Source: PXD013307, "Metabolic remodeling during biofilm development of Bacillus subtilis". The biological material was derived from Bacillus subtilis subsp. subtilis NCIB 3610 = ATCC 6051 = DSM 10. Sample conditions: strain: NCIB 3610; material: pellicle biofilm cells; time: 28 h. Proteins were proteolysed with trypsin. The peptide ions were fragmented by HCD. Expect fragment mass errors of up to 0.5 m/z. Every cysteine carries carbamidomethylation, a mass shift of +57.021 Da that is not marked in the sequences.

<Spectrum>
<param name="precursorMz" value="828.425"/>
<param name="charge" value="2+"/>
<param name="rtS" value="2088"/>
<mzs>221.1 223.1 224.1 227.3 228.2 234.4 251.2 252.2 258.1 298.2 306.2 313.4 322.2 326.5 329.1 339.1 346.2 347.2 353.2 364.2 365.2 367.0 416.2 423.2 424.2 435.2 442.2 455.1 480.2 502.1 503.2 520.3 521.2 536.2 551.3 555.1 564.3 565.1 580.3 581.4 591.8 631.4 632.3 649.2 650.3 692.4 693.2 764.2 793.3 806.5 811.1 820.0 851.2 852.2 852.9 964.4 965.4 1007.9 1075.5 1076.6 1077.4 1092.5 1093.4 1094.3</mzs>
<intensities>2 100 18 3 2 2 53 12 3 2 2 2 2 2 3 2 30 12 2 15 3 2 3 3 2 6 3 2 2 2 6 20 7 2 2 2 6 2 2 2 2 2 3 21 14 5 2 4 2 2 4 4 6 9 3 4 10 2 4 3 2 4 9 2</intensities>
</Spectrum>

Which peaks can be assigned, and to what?
- a2, 223.1
- b2, 251.2
- y2, 322.2
- b3-H2O, 346.2
- b3, 364.2
- b3 M+1, 365.2
- y3, 423.2
- b4, 435.2
- y4-H2O, 502.1
- y4-NH3, 503.2
- y4, 520.3
- y4 M+1, 521.2
- a5, 536.2
- b5, 564.3
- b5 M+1, 565.1
- y5-NH3, 632.3
- y5, 649.2
- b6, 692.4
- b6 M+1, 693.2
- y6, 764.2
- y8, 964.4
- y9-NH3, 1075.5
- y9-NH3 M+1, 1076.6
- y9, 1092.5

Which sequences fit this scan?
HIIAEQISDEPTFR
Reliability: 0.99

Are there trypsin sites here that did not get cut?
None were missed.